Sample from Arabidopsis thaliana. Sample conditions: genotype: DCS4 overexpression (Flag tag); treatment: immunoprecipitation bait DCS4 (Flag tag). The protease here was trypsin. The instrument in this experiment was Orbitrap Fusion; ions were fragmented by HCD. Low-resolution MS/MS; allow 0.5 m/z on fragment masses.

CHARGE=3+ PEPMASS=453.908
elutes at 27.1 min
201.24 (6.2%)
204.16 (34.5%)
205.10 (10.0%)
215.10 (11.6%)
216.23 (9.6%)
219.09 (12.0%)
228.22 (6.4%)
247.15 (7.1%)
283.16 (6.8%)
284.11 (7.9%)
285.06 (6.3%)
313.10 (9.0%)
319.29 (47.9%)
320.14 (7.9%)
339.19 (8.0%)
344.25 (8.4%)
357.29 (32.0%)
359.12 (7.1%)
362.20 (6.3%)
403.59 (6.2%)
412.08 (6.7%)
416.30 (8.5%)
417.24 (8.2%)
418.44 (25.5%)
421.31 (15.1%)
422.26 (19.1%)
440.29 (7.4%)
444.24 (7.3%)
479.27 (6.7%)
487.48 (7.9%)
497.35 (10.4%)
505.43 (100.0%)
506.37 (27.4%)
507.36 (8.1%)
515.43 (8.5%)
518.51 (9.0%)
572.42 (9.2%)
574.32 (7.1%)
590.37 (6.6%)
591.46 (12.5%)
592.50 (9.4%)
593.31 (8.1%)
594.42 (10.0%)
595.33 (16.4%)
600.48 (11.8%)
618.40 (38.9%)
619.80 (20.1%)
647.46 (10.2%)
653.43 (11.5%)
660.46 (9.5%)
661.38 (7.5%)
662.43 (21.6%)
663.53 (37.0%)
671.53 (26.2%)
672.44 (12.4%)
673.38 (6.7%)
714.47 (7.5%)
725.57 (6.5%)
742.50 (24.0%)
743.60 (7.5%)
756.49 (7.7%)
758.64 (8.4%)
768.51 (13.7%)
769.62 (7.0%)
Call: VKPSGDSALSVDGK [0.99]
Explained intensity: 43%; Measured neutral mass: 1358.702 Da; Specificity: one end was not made by the enzyme; Order not fixed by the main ion series: S4-S7, G13-K14
Peak labels:
201.24 (6.2%) (?)
204.16 (34.5%) (y2+)
205.10 (10.0%) (?)
215.10 (11.6%) (?)
216.23 (9.6%) (?)
219.09 (12.0%) (?)
228.22 (6.4%) (b2+)
247.15 (7.1%) (?)
283.16 (6.8%) (?)
284.11 (7.9%) (?)
285.06 (6.3%) (?)
313.10 (9.0%) (?)
319.29 (47.9%) (y3+)
320.14 (7.9%) (?)
339.19 (8.0%) (?)
344.25 (8.4%) (?)
357.29 (32.0%) (?)
359.12 (7.1%) (?)
362.20 (6.3%) (?)
403.59 (6.2%) (?)
412.08 (6.7%) (?)
416.30 (8.5%) (?)
417.24 (8.2%) (?)
418.44 (25.5%) (y4+)
421.31 (15.1%) (y13+++)
422.26 (19.1%) (?)
440.29 (7.4%) (?)
444.24 (7.3%) (?)
479.27 (6.7%) (?)
487.48 (7.9%) (?)
497.35 (10.4%) (?)
505.43 (100.0%) (y5+)
506.37 (27.4%) (y5+ M+1)
507.36 (8.1%) (?)
515.43 (8.5%) (?)
518.51 (9.0%) (y11++)
572.42 (9.2%) (?)
574.32 (7.1%) (?)
590.37 (6.6%) (?)
591.46 (12.5%) (?)
592.50 (9.4%) (?)
593.31 (8.1%) (?)
594.42 (10.0%) (?)
595.33 (16.4%) (?)
600.48 (11.8%) (y6-H2O+)
618.40 (38.9%) (y6+)
619.80 (20.1%) (?)
647.46 (10.2%) (?)
653.43 (11.5%) (?)
660.46 (9.5%) (?)
661.38 (7.5%) (?)
662.43 (21.6%) (?)
663.53 (37.0%) (?)
671.53 (26.2%) (b7+)
672.44 (12.4%) (b7+ M+1)
673.38 (6.7%) (?)
714.47 (7.5%) (?)
725.57 (6.5%) (?)
742.50 (24.0%) (b8+)
743.60 (7.5%) (b8+ M+1)
756.49 (7.7%) (?)
758.64 (8.4%) (?)
768.51 (13.7%) (?)
769.62 (7.0%) (?)